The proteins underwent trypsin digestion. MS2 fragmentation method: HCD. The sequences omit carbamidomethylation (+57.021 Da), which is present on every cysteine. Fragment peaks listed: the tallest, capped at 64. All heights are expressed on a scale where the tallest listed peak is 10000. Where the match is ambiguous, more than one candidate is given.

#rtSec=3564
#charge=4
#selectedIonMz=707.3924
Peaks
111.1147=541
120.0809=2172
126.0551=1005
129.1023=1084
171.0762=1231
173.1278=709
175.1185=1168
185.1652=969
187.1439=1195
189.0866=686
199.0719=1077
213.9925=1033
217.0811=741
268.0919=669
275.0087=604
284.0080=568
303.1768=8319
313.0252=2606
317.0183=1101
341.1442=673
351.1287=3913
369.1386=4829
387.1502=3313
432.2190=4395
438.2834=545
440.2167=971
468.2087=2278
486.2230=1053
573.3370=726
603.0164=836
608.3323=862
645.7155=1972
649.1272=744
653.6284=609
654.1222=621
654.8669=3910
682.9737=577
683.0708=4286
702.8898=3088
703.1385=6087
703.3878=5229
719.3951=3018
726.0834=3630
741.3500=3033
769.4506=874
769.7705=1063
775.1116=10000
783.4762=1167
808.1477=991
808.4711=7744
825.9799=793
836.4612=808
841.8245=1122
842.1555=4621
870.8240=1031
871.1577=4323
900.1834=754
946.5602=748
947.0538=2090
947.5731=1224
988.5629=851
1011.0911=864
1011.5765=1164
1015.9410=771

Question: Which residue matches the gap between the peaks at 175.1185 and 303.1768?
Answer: Between the peaks lies a gap of 128.0583, matching glutamine (Q), for which the residue mass is 128.0586.

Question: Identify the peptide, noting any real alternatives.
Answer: {"ESSTVFELKRIVEGILKRPPDEQR": 0.99}

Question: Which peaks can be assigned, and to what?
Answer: y(19)+++ (775.1116), y(2) (303.1768), parent-NH3++++ (703.1385), parent-NH3++++ 13C (703.3878), y(3) (432.2190), y(17)+++ (683.0708), y(11)++ (654.8669), y(18)+++ (726.0834), b(4)-H2O (387.1502), parent-H2O++++ (702.8898), y(6) (741.3500), y(12)++ (719.3951), Imm-F (120.0809), y(1) (175.1185), y(21)+++ (841.8245), b(2)-H2O (199.0719), b(5)-H2O (486.2230), y(22)+++ (870.8240), y(20)+++ (808.1477), y(7)-H2O++ (440.2167), b(15)-NH3++ (836.4612), b(2) (217.0811), a(2) (189.0866)

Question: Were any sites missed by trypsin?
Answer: Yes: after K9, R10 and K17 (3 in all).

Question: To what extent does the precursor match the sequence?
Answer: The m/z should be 707.3923 in theory, so the error is +0.2 ppm.

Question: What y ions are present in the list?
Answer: y1, y2, y3, y6, y11, y12, y17, y18, y19, y20, y21 and y22.

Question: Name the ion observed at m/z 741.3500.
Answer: The signal at m/z 741.3500 corresponds to y(6), namely the last 6 residues (PPDEQR), charge 1+.